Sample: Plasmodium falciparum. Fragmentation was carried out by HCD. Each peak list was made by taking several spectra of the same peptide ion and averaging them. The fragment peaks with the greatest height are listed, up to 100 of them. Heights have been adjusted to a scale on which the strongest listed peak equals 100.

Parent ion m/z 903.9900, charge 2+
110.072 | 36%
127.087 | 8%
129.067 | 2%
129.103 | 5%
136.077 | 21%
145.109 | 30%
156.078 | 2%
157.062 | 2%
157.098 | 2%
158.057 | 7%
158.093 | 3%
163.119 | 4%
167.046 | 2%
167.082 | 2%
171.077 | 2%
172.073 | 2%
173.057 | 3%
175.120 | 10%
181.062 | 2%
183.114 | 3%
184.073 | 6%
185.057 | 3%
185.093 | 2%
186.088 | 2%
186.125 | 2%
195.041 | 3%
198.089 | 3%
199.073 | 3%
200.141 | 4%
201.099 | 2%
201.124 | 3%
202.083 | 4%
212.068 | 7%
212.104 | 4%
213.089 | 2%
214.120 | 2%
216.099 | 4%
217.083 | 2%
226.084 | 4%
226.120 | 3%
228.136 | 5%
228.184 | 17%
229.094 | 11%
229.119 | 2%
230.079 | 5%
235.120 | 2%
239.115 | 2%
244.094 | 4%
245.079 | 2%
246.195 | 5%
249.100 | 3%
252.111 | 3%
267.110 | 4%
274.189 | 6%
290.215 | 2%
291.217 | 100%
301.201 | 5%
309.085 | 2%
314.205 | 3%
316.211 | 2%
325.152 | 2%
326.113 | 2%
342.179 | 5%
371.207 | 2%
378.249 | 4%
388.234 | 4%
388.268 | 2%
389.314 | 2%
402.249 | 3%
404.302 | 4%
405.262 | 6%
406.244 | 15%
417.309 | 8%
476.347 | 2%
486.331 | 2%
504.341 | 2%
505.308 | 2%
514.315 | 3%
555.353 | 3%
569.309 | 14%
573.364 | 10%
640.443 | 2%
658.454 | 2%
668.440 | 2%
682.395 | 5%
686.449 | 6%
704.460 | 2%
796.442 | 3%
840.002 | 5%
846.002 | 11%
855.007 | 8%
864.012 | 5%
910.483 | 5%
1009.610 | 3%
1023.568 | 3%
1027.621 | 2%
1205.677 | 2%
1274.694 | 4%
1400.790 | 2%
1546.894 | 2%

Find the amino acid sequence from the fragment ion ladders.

With m/z 903.9900 and charge 2+, the precursor has a neutral mass of 1805.965 Da.

The y-ion series, read from the C-terminus, with a start of 19.018 (water plus a proton):
y1 291.217: +272.199 = K(+144.10)
y2 406.244: +115.027 = D
y3 569.309: +163.065 = Y
y4 682.395: +113.086 = L/I
y5 796.442: +114.047 = N
y6 910.483: +114.041 = N
y7 1023.568: +113.085 = L/I
Gap from the last y ion to MH+: 783.40 = an open gap

b ladder as read from the N-terminus, with a proton (1.007) as the base:
b1 417.309: +416.302 = K(+144.10) with the terminal +144.10
b2 504.341: +87.032 = S

Joining the ladders at b 504.341 and y 1023.568: 280.07 = an open gap

Sequence with mass gaps: (itraq4)-K(itraq4)S(280.07 Da)LNNLYDK(itraq4). I and L are not distinguished.

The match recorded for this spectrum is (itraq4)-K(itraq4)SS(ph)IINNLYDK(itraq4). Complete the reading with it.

S(ph)I accounts for the 280.07 gap (calc. 280.082).
Calculated mass 1805.965 Da; observed 1805.965 Da.

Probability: 95%
Annotation: 136.077 = Y immonium | 145.109 = whole tag | 274.189 = y(1)-NH3 | 291.217 = y(1) | 342.179 = int(INN) | 388.234 = y(2)-H2O | 389.314 = a(1) | 406.244 = y(2) | 417.309 = b(1) | 476.347 = a(2) | 486.331 = b(2)-H2O | 504.341 = b(2) | 514.315 = b(7)-H3PO4++ | 569.309 = y(3) | 573.364 = b(3)-H3PO4 | 682.395 = y(4) | 686.449 = b(4)-H3PO4 | 796.442 = y(5) | 855.007 = precursor-H3PO4++ | 910.483 = y(6) | 1023.568 = y(7) | 1027.621 = b(7)-H3PO4 | 1205.677 = y(9)-H3PO4